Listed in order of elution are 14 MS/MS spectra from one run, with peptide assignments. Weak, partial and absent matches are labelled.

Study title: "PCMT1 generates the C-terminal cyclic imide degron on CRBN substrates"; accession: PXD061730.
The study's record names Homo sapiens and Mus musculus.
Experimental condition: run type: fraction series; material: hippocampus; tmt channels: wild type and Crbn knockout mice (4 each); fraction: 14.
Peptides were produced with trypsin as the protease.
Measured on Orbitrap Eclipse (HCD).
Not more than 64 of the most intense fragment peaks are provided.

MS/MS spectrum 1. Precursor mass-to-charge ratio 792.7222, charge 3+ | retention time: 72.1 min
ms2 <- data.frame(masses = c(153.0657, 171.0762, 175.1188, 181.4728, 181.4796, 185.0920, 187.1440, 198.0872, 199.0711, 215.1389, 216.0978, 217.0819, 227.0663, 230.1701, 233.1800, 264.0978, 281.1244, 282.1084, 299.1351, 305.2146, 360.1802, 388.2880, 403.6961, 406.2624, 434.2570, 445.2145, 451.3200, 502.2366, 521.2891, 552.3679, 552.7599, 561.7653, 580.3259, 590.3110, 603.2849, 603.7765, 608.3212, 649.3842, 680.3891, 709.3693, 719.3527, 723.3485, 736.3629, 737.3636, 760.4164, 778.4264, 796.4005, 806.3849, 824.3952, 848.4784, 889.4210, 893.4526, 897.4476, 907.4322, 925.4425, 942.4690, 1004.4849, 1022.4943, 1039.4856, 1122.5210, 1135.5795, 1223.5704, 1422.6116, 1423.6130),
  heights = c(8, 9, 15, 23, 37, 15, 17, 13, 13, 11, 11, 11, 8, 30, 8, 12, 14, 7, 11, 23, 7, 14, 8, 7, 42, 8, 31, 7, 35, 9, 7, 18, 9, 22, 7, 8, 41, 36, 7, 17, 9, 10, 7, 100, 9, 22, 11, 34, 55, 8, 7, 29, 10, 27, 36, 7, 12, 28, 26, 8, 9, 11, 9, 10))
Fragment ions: none
Sequence: not identified
Precursor neutral mass: 2375.145 Da

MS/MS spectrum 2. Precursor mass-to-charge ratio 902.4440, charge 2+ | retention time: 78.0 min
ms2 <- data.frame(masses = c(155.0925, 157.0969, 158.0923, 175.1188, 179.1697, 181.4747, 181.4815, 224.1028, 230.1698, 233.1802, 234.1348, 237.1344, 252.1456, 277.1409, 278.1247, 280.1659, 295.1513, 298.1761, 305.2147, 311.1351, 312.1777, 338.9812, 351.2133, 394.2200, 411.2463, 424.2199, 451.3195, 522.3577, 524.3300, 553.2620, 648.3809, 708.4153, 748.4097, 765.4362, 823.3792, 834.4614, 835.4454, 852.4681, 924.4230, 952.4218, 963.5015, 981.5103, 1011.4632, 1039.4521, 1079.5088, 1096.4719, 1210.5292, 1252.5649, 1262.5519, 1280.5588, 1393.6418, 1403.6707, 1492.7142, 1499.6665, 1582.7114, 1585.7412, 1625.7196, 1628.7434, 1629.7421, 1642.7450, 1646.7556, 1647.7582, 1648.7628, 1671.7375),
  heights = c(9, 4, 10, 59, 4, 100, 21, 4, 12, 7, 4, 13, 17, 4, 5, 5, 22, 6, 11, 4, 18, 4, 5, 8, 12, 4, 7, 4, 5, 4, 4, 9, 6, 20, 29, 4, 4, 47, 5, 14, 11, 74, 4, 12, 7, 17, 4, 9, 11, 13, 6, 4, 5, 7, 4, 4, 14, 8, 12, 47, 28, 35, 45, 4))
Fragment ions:
175.1188  y1
312.1777  y2
411.2463  y3
524.3300  y4
708.4153  y6
765.4362  y7
852.4681  y8
981.5103  y9
823.3792  b4
952.4218  b5
1039.4521  b6
1096.4719  b7
1280.5588  b9
1393.6418  b10
1492.7142  b11
158.0923  y1-NH3
295.1513  y2-NH3
394.2200  y3-NH3
748.4097  y7-NH3
834.4614  y8-H2O
835.4454  y8-NH3
963.5015  y9-H2O
1079.5088  y10-NH3
1262.5519  b9-H2O
924.4230  a5
1011.4632  a6
1252.5649  a9
237.1344  internal-VH
280.1659  internal-PSI-H2O
298.1761  internal-PSI
305.2147  cleaved tag
Sequence: [TMTpro]-Q[Ammonia-loss]EYDESGPSIVHR, more likely than not, 70% / something else, less likely, 30%
Precursor neutral mass: 1802.873 Da

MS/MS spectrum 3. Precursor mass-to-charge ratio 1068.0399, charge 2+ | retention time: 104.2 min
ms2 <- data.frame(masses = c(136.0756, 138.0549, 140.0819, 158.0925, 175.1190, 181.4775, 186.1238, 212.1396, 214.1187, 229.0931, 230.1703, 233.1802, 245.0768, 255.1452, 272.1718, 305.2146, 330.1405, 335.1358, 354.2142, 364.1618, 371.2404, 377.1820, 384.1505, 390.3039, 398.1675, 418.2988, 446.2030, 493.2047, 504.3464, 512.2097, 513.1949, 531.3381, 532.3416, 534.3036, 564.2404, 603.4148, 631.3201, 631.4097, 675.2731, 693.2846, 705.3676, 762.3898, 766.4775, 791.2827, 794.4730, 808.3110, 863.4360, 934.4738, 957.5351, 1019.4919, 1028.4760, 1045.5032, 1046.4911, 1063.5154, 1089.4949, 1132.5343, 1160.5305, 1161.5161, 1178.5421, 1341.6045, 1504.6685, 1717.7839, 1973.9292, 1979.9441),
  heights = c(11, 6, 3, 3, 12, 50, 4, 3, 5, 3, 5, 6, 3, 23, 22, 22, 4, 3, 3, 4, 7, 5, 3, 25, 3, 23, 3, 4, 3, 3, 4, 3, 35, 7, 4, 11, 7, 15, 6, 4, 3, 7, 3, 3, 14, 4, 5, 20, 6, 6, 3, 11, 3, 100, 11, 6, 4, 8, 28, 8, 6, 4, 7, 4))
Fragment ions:
175.1190  y1
272.1718  y2
371.2404  y3
534.3036  y4
705.3676  y6
762.3898  y7
863.4360  y8
934.4738  y9
1063.5154  y10
1178.5421  y11
1341.6045  y12
1504.6685  y13
1717.7839  y15
418.2988  b1
532.3416  b2
631.4097  b3
794.4730  b4
957.5351  b5
158.0925  y1-NH3
255.1452  y2-NH3
354.2142  y3-NH3
631.3201  y5-NH3
1045.5032  y10-H2O
1046.4911  y10-NH3
1160.5305  y11-H2O
1161.5161  y11-NH3
390.3039  a1
504.3464  a2
603.4148  a3
766.4775  a4
186.1238  internal-NV-CO
214.1187  internal-NV
229.0931  internal-GGN
245.0768  internal-N[Deamidated]E
330.1405  internal-TGGN
335.1358  internal-GNY
377.1820  internal-NVY
136.0756  Y immonium
305.2146  cleaved tag
Sequence: [TMTpro]-INVYYN[Deamidated]EATGGNYVPR, almost certain, 99%
Elemental formula: C90[13C]7H144N22[15N]2O30
Theoretical neutral mass: 2134.0656 Da
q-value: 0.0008
Protein: Tubulin beta-4A chain (TUBB4A, P04350)
Organism: Homo sapiens
Precursor neutral mass: 2134.065 Da

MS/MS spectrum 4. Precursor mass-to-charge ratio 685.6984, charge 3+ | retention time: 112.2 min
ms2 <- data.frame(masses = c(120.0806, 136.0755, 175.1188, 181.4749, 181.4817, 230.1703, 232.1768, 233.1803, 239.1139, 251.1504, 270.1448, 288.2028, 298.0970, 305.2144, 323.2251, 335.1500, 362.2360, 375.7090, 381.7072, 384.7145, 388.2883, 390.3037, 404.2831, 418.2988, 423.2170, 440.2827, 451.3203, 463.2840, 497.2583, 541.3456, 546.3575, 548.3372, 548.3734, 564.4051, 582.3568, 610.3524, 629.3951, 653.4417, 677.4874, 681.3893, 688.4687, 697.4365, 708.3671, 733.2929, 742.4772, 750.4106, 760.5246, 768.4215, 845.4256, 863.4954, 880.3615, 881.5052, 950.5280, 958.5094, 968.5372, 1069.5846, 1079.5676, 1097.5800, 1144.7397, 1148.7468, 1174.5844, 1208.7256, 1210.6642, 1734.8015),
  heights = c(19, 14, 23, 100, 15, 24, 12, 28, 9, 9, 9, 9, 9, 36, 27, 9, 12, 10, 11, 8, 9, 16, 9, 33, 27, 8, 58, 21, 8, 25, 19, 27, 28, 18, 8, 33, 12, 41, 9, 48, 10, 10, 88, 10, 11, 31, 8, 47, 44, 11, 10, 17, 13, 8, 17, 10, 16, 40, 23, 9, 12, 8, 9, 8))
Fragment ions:
451.3203  y1
548.3372  y2
708.3671  y3
845.4256  y4
423.2170  y4++
958.5094  y5
1174.5844  y7
362.2360  b1
463.2840  b2
610.3524  b3
681.3893  b4
768.4215  b5
881.5052  b6
968.5372  b7
1097.5800  b8
1210.6642  b9
750.4106  b5-H2O
863.4954  b6-H2O
950.5280  b7-H2O
1079.5676  b8-H2O
582.3568  a3
1069.5846  a8
251.1504  internal-LH
298.0970  internal-HC[Carbamidomethyl]
120.0806  F immonium
305.2144  cleaved tag
Sequence: [TMTpro]-GTFASLSELHC[Carbamidomethyl]D[Dehydrated]K[TMTpro], highly likely, 90%
Elemental formula: C78[13C]14H145N19[15N]4O27S
Theoretical neutral mass: 2054.0752 Da
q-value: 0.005
Precursor neutral mass: 2054.073 Da

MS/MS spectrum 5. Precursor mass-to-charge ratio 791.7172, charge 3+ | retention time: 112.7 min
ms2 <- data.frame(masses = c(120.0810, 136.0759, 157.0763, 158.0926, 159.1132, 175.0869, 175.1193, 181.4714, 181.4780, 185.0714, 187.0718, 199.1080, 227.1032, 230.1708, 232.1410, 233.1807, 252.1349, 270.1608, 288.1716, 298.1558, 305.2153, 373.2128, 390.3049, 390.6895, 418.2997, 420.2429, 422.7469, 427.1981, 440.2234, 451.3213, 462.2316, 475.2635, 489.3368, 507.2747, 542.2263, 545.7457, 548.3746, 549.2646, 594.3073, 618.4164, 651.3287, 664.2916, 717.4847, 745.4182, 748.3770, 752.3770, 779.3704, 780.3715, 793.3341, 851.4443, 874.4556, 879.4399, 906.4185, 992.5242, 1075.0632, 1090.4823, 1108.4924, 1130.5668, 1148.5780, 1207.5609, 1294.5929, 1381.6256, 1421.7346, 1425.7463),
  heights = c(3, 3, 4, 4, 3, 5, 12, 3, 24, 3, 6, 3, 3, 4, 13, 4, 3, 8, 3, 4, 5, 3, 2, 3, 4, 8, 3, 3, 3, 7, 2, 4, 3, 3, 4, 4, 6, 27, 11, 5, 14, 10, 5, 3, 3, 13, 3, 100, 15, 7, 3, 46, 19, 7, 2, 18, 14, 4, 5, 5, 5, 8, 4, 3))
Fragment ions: none
Sequence: not identified
Precursor neutral mass: 2372.130 Da

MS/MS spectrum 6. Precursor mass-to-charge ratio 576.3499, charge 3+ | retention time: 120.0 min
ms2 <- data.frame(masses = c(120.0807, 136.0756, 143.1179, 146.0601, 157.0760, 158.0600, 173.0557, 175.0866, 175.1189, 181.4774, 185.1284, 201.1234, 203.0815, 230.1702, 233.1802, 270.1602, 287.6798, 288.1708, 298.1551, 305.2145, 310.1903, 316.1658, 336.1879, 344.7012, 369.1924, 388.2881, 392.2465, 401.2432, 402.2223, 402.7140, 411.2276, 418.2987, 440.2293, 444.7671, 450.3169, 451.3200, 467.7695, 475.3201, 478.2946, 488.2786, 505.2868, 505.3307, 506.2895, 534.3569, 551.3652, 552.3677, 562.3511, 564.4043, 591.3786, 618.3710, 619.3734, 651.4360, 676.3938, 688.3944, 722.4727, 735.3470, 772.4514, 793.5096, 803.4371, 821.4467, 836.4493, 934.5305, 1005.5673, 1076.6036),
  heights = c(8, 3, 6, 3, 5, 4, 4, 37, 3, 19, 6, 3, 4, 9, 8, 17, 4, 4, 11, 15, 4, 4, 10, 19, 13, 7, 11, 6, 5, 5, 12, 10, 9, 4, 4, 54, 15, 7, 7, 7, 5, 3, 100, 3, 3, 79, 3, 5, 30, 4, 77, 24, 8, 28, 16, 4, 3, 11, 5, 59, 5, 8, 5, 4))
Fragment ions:
451.3200  y1
552.3677  y2
651.4360  y3
722.4727  y4
793.5096  y5
392.2465  b1
506.2895  b2
619.3734  b3
821.4467  b4
934.5305  b5
1005.5673  b6
1076.6036  b7
534.3569  y2-H2O
488.2786  b2-H2O
803.4371  b4-H2O
478.2946  a2
591.3786  a3
185.1284  internal-LA
201.1234  internal-VT
288.1708  internal-IW[Oxidation]-CO
316.1658  internal-IW[Oxidation]
305.2145  cleaved tag
Sequence: [TMTpro]-SNIW[Oxidation]LAAVTK[TMTpro], highly likely, 90%
Elemental formula: C67[13C]14H133N15[15N]4O21
Theoretical neutral mass: 1726.0275 Da
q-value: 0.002
Precursor neutral mass: 1726.028 Da

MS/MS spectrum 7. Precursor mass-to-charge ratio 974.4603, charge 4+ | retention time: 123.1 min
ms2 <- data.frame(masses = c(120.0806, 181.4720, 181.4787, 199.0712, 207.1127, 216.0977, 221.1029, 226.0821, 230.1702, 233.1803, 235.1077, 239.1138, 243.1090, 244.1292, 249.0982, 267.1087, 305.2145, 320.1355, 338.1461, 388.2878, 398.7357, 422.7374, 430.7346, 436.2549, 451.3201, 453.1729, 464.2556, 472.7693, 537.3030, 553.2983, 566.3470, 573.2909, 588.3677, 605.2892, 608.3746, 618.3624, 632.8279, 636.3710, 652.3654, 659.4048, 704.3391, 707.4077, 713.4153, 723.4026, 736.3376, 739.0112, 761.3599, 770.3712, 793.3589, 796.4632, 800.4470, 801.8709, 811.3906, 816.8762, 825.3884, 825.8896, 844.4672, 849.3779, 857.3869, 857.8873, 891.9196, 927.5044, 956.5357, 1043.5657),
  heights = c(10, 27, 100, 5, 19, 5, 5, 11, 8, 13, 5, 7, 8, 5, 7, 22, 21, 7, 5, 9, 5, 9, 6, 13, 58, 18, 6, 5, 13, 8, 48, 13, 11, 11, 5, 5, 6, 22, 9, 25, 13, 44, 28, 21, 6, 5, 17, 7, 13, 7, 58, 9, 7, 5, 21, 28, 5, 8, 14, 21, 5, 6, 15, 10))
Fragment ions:
451.3201  y1
566.3470  y2
713.4153  y3
800.4470  y4
956.5357  y6
1043.5657  y7
436.2549  b1
537.3030  b2
636.3710  b3
707.4077  b4
844.4672  b5
422.7374  b5++
605.2892  b7++
736.3376  b9++
793.3589  b10++
857.3869  b11++
618.3624  b3-H2O
927.5044  b6-CH4SO
608.3746  a3
244.1292  internal-SGV
320.1355  internal-HEA-H2O
338.1461  internal-HEA
453.1729  internal-HEAD
120.0806  F immonium
305.2145  cleaved tag
857.8873  b11++ isotope
Sequence: [TMTpro]-MTVAHM[Oxidation]W[Dioxidation]FDNQIHEADTTENQSGVSFDK[TMTpro], highly likely, 90%
Elemental formula: C155[13C]14H254N40[15N]4O57S2
Theoretical neutral mass: 3893.8122 Da
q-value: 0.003
Precursor neutral mass: 3893.812 Da

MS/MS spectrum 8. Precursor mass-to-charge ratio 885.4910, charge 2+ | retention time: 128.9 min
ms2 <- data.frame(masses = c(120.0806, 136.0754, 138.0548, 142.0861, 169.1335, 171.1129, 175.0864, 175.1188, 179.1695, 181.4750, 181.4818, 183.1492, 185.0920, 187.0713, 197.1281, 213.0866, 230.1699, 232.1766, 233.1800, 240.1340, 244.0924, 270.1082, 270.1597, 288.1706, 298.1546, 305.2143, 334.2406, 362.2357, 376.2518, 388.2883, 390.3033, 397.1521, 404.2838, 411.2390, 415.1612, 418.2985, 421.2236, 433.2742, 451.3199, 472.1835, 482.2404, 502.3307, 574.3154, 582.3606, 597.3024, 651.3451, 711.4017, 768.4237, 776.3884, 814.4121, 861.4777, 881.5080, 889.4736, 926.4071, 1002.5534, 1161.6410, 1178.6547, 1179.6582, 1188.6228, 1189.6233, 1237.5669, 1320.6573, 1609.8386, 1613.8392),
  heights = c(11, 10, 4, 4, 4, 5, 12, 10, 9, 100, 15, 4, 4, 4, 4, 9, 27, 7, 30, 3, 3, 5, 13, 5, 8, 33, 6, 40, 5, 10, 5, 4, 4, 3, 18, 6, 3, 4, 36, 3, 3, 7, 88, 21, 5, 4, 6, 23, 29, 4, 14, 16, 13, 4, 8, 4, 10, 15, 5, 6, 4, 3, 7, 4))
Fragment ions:
451.3199  y1
582.3606  y2
711.4017  y3
768.4237  y4
881.5080  y5
362.2357  b1
574.3154  b3
776.3884  b4
889.4736  b5
1002.5534  b6
1188.6228  b8
1178.6547  y7-H2O
334.2406  a1
861.4777  a5
415.1612  internal-PDW[Oxidation]
305.2143  cleaved tag
1189.6233  b8 isotope
Sequence: [TMTpro]-GPDW[Oxidation]ILGEMK[TMTpro], more likely than not, 75% / something else, less likely, 25%
Precursor neutral mass: 1768.967 Da

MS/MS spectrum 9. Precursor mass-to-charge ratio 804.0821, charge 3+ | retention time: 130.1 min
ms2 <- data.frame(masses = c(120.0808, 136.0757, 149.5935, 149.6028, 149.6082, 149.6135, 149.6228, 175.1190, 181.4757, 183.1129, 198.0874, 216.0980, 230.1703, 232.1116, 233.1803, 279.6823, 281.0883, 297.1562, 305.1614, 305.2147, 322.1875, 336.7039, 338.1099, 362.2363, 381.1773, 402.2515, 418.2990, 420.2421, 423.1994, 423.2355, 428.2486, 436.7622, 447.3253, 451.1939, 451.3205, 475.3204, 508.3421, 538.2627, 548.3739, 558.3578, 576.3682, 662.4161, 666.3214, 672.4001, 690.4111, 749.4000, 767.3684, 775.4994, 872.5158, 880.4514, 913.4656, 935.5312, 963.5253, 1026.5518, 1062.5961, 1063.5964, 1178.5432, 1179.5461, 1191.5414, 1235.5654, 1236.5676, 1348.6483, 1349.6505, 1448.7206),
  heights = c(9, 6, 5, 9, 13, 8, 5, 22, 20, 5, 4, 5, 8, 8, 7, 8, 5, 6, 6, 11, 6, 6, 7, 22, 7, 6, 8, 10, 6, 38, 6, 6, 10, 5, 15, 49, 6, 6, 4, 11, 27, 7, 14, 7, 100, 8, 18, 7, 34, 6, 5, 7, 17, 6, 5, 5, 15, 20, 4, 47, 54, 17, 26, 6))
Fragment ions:
175.1190  y1
322.1875  y2
423.2355  y3
538.2627  y4
666.3214  y6
767.3684  y7
880.4514  y8
1178.5432  y12
1235.5654  y13
1348.6483  y14
362.2363  b1
475.3204  b2
576.3682  b3
690.4111  b4
963.5253  b6
1062.5961  b7
305.1614  y2-NH3
558.3578  b3-H2O
672.4001  b4-H2O
447.3253  a2
548.3739  a3
662.4161  a4
935.5312  a6
183.1129  internal-S[Dehydrated]L
198.0874  internal-TN-H2O
216.0980  internal-TN
120.0808  F immonium
305.2147  cleaved tag
1063.5964  b7 isotope
1179.5461  y12 isotope
1236.5676  y13 isotope
1349.6505  y14 isotope
Sequence: [TMTpro]-GITNLC[Carbamidomethyl]VIGGDGS[Dehydrated]LTGADTFR, about even, 50% / [TMTpro]-GITNLC[Carbamidomethyl]VIGGD[Dehydrated]GSLTGADTFR, about even, 40%
Same sequence; the site is what is uncertain.
Precursor neutral mass: 2409.224 Da

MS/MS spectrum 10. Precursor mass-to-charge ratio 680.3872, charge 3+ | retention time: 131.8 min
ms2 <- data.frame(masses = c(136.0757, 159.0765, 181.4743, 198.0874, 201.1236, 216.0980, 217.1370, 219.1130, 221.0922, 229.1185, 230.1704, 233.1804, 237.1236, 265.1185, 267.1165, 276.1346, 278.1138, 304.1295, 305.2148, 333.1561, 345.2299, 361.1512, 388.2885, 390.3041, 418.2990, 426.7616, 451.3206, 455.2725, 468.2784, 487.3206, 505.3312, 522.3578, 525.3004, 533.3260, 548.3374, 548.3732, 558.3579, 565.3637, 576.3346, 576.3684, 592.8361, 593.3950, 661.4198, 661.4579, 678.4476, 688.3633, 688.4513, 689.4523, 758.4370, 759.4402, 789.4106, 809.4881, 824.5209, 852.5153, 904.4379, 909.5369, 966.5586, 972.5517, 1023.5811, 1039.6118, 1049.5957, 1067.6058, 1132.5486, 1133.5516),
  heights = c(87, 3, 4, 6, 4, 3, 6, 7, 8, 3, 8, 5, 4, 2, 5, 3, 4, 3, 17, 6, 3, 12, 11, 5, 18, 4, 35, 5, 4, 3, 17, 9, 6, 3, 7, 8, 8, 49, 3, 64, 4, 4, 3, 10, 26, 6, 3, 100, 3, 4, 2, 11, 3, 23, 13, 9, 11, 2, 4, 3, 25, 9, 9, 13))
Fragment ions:
451.3206  y1
565.3637  y2
678.4476  y3
809.4881  y4
972.5517  y5
418.2990  b1
505.3312  b2
576.3684  b3
689.4523  b4
852.5153  b5
909.5369  b6
966.5586  b7
1067.6058  b8
548.3374  y2-NH3
661.4198  y3-NH3
487.3206  b2-H2O
558.3579  b3-H2O
1049.5957  b8-H2O
390.3041  a1
548.3732  a3
661.4579  a4
824.5209  a5
1039.6118  a8
159.0765  internal-SA
198.0874  internal-GGT-H2O
216.0980  internal-GGT
221.0922  internal-YG
237.1236  internal-TY-CO
265.1185  internal-TY
278.1138  internal-YGG
136.0757  Y immonium
305.2148  cleaved tag
Sequence: [TMTpro]-LSAIYGGTYMLNK[TMTpro], almost certain, 99%
Elemental formula: C81[13C]14H153N17[15N]4O25S
Theoretical neutral mass: 2038.1418 Da
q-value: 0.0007
Precursor neutral mass: 2038.140 Da

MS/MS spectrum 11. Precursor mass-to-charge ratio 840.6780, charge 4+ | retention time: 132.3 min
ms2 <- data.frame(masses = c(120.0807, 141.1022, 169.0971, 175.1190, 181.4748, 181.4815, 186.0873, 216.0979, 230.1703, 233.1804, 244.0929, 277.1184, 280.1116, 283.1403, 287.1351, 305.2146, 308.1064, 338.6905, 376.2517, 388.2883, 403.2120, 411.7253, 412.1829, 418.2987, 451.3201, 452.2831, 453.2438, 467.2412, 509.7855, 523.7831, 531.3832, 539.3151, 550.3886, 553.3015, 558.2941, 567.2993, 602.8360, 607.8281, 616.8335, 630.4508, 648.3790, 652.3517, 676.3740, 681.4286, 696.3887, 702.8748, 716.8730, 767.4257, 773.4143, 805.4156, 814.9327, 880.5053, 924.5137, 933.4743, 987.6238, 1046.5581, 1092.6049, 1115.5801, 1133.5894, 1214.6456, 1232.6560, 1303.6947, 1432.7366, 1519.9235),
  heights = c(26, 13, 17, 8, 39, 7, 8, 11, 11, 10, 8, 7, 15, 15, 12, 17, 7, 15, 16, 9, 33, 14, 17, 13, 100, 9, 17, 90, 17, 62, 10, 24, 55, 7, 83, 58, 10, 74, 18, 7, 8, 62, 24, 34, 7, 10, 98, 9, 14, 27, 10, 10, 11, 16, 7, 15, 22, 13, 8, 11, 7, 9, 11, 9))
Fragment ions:
451.3201  y1
550.3886  y2
681.4286  y3
924.5137  y5
1092.6049  y7
376.2517  b1
539.3151  b2
676.3740  b3
338.6905  b3++
805.4156  b4
403.2120  b4++
933.4743  b5
467.2412  b5++
1046.5581  b6
523.7831  b6++
1133.5894  b7
567.2993  b7++
1232.6560  b8
616.8335  b8++
1303.6947  b9
652.3517  b9++
1432.7366  b10
716.8730  b10++
773.4143  b11++
1115.5801  b7-H2O
558.2941  b7-H2O++
1214.6456  b8-H2O
607.8281  b8-H2O++
814.9327  b12-H2O++
648.3790  a3
141.1022  internal-PA-CO
169.0971  internal-PA
186.0873  internal-NA
216.0979  internal-TN
244.0929  internal-N[Deamidated]Q
277.1184  internal-FE
280.1116  internal-C[Carbamidomethyl]F-CO
287.1351  internal-TNA
308.1064  internal-C[Carbamidomethyl]F
412.1829  internal-PAN[Deamidated]Q
120.0807  F immonium
305.2146  cleaved tag
Sequence: [TMTpro]-AYHEQLSVAEITNAC[Carbamidomethyl]FEPAN[Deamidated]QMVK[TMTpro], more likely than not, 65% / [TMTpro]-AYHEQLSVAEITNAC[Carbamidomethyl]FEPANQ[Deamidated]MVK[TMTpro], less likely, 35%
Same sequence; the site is what is uncertain.
Precursor neutral mass: 3358.683 Da

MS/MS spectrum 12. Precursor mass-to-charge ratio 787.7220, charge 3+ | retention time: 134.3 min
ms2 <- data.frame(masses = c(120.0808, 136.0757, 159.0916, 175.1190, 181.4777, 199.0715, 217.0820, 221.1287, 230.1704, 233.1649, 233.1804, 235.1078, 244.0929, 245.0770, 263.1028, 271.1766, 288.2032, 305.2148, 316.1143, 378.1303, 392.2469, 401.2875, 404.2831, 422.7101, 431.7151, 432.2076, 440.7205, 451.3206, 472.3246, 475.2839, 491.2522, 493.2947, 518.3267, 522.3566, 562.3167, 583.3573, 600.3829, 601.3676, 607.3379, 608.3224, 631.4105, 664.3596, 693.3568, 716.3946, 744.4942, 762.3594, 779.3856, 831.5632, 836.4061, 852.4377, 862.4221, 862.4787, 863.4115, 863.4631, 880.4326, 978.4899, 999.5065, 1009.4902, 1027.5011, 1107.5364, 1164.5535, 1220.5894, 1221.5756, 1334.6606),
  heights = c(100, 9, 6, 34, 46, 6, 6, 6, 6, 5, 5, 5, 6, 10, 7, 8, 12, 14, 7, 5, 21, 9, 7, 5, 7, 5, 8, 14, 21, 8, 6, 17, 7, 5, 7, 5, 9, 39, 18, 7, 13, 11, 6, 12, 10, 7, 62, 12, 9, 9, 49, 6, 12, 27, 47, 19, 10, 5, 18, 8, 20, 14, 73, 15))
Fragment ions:
175.1190  y1
288.2032  y2
401.2875  y3
472.3246  y4
601.3676  y5
716.3946  y6
863.4631  y7
978.4899  y8
1107.5364  y9
1164.5535  y10
1221.5756  y11
1334.6606  y12
392.2469  b1
493.2947  b2
607.3379  b3
664.3596  b4
779.3856  b5
880.4326  b6
1027.5011  b7
271.1766  y2-NH3
475.2839  b2-H2O
762.3594  b5-NH3
862.4221  b6-H2O
863.4115  b6-NH3
1009.4902  b7-H2O
852.4377  a6
999.5065  a7
199.0715  internal-DT-H2O
217.0820  internal-DT
235.1078  internal-DF-CO
244.0929  internal-GGE
245.0770  internal-ED
263.1028  internal-DF
316.1143  internal-DQ[Deamidated]A
378.1303  internal-DFD
120.0808  F immonium
305.2148  cleaved tag
Sequence: [TMTpro]-STNGDTFLGGEDFDQ[Deamidated]ALLR, almost certain, 98%
Elemental formula: C96[13C]7H158N24[15N]2O37
Theoretical neutral mass: 2360.1457 Da
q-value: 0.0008
Precursor neutral mass: 2360.144 Da

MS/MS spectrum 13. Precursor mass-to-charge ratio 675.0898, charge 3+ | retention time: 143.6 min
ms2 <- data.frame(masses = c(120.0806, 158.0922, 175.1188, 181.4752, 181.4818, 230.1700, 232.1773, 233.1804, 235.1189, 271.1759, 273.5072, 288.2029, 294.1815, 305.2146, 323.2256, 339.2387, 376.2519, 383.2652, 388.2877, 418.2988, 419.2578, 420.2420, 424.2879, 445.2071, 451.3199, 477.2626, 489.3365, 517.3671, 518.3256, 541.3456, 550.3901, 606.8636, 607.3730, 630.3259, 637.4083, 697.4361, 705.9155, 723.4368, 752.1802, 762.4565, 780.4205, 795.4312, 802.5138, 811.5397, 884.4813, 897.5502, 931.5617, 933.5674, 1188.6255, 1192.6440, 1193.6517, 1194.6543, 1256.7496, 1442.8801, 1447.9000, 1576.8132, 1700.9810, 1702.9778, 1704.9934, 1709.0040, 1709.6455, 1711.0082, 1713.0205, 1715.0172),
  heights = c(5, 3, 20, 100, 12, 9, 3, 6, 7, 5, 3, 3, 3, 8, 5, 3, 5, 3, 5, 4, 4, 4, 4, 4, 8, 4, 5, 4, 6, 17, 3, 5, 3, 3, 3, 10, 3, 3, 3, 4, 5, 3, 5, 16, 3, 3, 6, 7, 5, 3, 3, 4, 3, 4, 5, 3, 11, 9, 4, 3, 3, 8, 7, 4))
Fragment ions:
175.1188  y1
288.2029  y2
811.5397  y7
802.5138  y11++
420.2420  b1
477.2626  b2
780.4205  b4
606.8636  b5++
705.9155  b7++
762.4565  b8++
158.0922  y1-NH3
271.1759  y2-NH3
305.2146  cleaved tag
Sequence: [TMTpro]-DGIW[Trp->Kynurenin]K[TMTpro]PTLVILR, highly likely, 90%
Elemental formula: C82[13C]14H161N19[15N]4O23
Theoretical neutral mass: 2022.2487 Da
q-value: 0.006
Precursor neutral mass: 2022.248 Da

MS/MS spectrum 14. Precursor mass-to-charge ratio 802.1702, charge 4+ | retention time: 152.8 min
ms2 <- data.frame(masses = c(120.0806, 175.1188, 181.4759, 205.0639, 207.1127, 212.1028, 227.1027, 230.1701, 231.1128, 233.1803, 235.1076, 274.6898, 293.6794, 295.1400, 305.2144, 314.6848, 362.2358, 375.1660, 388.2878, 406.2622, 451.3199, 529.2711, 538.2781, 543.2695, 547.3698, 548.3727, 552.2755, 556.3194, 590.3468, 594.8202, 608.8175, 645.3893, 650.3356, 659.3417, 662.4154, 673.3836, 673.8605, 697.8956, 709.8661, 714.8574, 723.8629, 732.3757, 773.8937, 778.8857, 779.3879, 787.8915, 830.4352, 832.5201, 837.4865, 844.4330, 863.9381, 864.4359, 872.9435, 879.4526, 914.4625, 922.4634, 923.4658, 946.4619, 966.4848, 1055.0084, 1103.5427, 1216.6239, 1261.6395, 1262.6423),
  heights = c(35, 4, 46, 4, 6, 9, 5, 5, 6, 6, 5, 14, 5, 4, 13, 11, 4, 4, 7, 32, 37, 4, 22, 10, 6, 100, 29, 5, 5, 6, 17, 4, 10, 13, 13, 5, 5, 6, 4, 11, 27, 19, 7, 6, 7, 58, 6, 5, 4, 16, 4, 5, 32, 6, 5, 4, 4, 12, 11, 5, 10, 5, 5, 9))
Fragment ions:
451.3199  y1
548.3727  y2
274.6898  y2++
662.4154  y3
832.5201  y5
406.2622  b1
879.4526  b5
966.4848  b6
1103.5427  b7
552.2755  b7++
1216.6239  b8
608.8175  b8++
659.3417  b9++
723.8629  b10++
787.8915  b11++
844.4330  b12++
872.9435  b13++
946.4619  b14++
645.3893  y3-NH3
543.2695  b7-H2O++
650.3356  b9-H2O++
714.8574  b10-H2O++
778.8857  b11-H2O++
863.9381  b13-H2O++
864.4359  b13-NH3++
1055.0084  b16-NH3++
205.0639  internal-GM[Oxidation]
207.1127  internal-FS-CO
212.1028  internal-NP
235.1076  internal-FS
120.0806  F immonium
305.2144  cleaved tag
779.3879  b11-H2O++ isotope
Sequence: [TMTpro]-TPGTW[Dioxidation]SHITEQIGM[Oxidation]FSFTGLNPK[TMTpro], highly likely, 85% / something else, less likely, 15%
Elemental formula: C132[13C]14H223N31[15N]4O43S
Theoretical neutral mass: 3204.6411 Da
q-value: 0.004
Protein: Aspartate aminotransferase, cytoplasmic (Got1, P05201)
Organism: Mus musculus
Precursor neutral mass: 3204.652 Da